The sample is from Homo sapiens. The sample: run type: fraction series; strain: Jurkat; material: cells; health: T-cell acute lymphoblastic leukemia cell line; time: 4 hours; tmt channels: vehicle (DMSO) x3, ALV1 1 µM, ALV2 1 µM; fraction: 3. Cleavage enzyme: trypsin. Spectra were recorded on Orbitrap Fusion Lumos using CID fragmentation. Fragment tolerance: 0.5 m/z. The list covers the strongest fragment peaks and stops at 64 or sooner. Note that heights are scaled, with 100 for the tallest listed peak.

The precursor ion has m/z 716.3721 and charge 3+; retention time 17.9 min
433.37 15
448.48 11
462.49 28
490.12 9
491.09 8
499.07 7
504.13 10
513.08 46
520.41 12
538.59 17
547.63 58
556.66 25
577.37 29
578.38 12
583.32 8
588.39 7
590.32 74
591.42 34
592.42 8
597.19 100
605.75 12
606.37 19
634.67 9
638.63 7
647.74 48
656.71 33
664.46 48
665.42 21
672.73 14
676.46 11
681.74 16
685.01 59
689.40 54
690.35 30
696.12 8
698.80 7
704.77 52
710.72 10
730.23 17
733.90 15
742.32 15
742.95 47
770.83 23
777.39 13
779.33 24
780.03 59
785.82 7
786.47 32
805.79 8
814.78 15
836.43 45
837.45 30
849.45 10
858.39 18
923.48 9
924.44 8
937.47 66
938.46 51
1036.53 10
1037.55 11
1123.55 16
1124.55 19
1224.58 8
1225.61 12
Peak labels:
ion	m/z
y2 +GK[TMT6plex]	433.37
y3 +S	520.41
y4 +G	577.37
y5 +S	664.46
y7 +GD	836.43
y8 +T	937.47
y9 +V	1036.53
y10 +S	1123.55
y11 +T	1224.58
y13++ +PH	730.23
b4	590.32
b5 +V	689.40
b6 +P	786.47
b7 +H	923.48
b7++	462.49
b8++ +T	513.08
b10++ +SV	605.75
b11++ +T	656.71
b12++ +G	685.01
b13++ +D	742.32
b14++ +S	785.82
b16++ +GS	858.39
y6 or y14++	779.33
precursor-H2O+++	710.72
y4 isotope	578.38
b4 isotope	591.42
y5 isotope	665.42
b5 isotope	690.35
y7 isotope	837.45
Suggested sequence: [TMT6plex]-STGDVPHTSVTGDSGSGK[TMT6plex] [0.99]
Mods: a TMT 6/10/11-plex tag on the N-terminus and a TMT 6/10/11-plex tag on K18; Elemental formula: C83[13C]8H149N23[15N]2O34; Calculated monoisotopic mass: 2146.0908 Da; Share of listed intensity explained: 52%; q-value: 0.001; Source protein: Ubiquitin carboxyl-terminal hydrolase 8 (USP8, P40818); Protein positions: 584-601; Species: Homo sapiens; Order taken from the database: S1-D4, G17-K18